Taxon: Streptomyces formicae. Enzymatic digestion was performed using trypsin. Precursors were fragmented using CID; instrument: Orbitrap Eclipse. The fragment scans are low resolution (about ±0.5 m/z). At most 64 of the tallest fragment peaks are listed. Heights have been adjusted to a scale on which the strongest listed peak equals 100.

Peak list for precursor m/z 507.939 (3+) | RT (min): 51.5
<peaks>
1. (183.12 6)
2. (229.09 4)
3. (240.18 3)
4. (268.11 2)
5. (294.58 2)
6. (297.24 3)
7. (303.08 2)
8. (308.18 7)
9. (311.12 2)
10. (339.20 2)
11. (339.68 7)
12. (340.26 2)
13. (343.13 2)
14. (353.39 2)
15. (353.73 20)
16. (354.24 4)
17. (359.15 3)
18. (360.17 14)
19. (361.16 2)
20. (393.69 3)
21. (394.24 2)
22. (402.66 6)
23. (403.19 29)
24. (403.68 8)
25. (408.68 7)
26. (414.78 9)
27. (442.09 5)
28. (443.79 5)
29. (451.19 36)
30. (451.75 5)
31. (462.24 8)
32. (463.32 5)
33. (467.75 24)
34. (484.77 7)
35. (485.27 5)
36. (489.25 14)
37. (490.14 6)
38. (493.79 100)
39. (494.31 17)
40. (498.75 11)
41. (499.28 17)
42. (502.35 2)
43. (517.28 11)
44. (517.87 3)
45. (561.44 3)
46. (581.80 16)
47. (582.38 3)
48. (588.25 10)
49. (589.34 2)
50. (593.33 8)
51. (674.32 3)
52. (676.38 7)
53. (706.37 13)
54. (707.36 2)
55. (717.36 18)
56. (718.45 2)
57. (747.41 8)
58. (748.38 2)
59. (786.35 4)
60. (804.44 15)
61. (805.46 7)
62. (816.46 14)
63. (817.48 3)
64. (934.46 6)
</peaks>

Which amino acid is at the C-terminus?
R (arginine).

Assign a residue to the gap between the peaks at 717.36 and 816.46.
Between the peaks lies a gap of 99.10, matching valine (V), for which the residue mass is 99.07.

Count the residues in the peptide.
The peptide is 10 residues long.

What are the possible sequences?
[+304.2071]-QC[+57.0215]IVEVEGQR
How sure: 0.99
Other contenders: none

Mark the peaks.
294.58 [y_5^2], 353.73 [b_3^2], 359.15 [y_6^2], 360.17 [y_3], 361.16 [y_3 isotope], 403.19 [b_4^2], 408.68 [y_7^2], 467.75 [b_5^2], 489.25 [y_4], 490.14 [y_4 isotope], 517.28 [b_6^2], 581.80 [b_7^2], 588.25 [y_5], 589.34 [y_5 isotope], 593.33 [b_2], 674.32 [b_9^2], 706.37 [b_3], 707.36 [b_3 isotope], 717.36 [y_6], 718.45 [y_6 isotope], 816.46 [y_7], 817.48 [y_7 isotope], 934.46 [b_5]

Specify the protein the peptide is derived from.
NADH-quinone oxidoreductase (J4032_03370, A0ABY3WLF5), residues 66 to 75 (shared; other genes: 1).

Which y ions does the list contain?
y3, y4, y5, y6 and y7.

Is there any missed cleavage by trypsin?
Missed cleavages: none.